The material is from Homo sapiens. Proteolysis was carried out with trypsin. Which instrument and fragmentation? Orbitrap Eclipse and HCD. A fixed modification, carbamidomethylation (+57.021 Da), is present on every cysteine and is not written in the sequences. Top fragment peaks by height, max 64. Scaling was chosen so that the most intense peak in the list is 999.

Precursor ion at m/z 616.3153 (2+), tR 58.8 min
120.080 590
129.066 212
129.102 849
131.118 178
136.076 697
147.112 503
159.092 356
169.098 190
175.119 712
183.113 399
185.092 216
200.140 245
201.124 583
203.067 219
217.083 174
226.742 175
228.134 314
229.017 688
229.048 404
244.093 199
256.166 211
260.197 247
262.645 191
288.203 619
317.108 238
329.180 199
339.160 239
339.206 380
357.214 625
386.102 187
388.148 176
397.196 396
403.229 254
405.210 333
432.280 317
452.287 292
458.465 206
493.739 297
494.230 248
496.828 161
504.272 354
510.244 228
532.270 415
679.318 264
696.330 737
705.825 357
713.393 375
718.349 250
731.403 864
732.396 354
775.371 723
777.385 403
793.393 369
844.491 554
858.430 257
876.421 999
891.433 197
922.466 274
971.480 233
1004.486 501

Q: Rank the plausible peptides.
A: SDNALNLVTER
Match confidence: confident, 99%

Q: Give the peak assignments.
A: y1 = 175.119 | y3 = 405.210 | y4 = 504.272 | y6 = 731.403 | y7 = 844.491 | b2 = 203.067 | b3 = 317.108 | b4 = 388.148 | y6-H2O = 713.393
Likely also present: EVQTGWEDLR [z=2] - y2 = 288.203 | y3 = 403.229 | y4 = 532.270 | y5 = 718.349 | y6 = 775.371 | y7 = 876.421 | y8 = 1004.486